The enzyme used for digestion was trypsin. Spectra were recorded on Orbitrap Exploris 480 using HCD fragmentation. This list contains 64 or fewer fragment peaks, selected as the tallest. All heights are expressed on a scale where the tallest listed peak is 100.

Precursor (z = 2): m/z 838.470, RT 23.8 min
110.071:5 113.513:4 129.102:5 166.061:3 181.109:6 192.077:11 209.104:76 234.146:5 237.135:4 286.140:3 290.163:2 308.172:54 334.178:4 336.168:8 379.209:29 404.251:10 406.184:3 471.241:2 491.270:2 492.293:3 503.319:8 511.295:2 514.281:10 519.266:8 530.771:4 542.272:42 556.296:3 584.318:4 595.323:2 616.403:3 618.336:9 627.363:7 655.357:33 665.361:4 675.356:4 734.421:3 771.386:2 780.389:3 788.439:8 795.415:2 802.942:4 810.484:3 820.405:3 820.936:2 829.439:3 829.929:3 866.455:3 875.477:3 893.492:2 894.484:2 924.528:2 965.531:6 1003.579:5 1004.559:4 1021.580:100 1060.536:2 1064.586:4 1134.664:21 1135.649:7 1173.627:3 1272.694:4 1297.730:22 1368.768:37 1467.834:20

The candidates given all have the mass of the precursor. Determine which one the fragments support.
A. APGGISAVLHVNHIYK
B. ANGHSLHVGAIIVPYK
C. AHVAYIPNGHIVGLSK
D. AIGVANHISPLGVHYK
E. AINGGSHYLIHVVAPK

(C)

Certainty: 0.99
Fragment annotation: 234.146 = y2, 404.251 = y4, 503.319 = y5, 616.403 = y6, 810.484 = y8, 924.528 = y9, 1021.580 = y10, 511.295 = y10++, 1134.664 = y11, 1297.730 = y12, 1368.768 = y13, 1467.834 = y14, 734.421 = y14++, 209.104 = b2, 308.172 = b3, 379.209 = b4, 542.272 = b5, 655.357 = b6, 866.455 = b8, 1060.536 = b10, 530.771 = b10++, 1173.627 = b11, 1272.694 = b12, 665.361 = b13++, 129.102 = y1-H2O, 1003.579 = y10-H2O, 1004.559 = y10-NH3, 290.163 = b3-H2O, 181.109 = a2, 514.281 = a5, 627.363 = a6, 237.135 = int(HV), 334.178 = int(VAY), 406.184 = int(PNGH), 519.266 = int(PNGHI), 618.336 = int(PNGHIV), 110.071 = Imm-H